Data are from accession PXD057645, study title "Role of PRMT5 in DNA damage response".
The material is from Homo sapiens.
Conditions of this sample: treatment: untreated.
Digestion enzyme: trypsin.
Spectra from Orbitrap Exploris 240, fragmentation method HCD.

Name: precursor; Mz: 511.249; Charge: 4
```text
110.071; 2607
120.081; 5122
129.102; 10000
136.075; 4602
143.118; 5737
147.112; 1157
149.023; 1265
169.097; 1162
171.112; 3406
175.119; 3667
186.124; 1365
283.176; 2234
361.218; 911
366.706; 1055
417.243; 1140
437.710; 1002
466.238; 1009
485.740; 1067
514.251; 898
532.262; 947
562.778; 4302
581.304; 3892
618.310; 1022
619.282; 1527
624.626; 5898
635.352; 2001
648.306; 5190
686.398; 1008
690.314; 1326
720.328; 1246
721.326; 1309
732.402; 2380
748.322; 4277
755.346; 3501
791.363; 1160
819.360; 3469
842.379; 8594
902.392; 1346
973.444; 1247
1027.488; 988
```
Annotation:
175.119,y1 +R
361.218,y3 +SV
581.304,y5 +GY
755.346,y6 +C(+71.04)
842.379,y7 +S
485.740,y8^2 +K
1027.488,y9 +G
514.251,y9^2
562.778,y10^2 +P
720.328,y13^2 +GEE
624.626,y16^3 +FER
648.306,y17^3 +A
171.112,b2 +VA
143.118,a2
186.124,internal GK
283.176,internal PGK
120.081,Imm-F
136.075,Imm-Y
Best match: VAFERGEEPGKSC(+71.04)GYSVR
Estimated probability: 90%
Runners-up: -
Modifications: propionamide on C13
Chemical formula: C87H136N26O29S
Intensity explained: 59%
Protein match: ATP-dependent RNA helicase A (DHX9, Q08211)
Observed mass: 2040.967 Da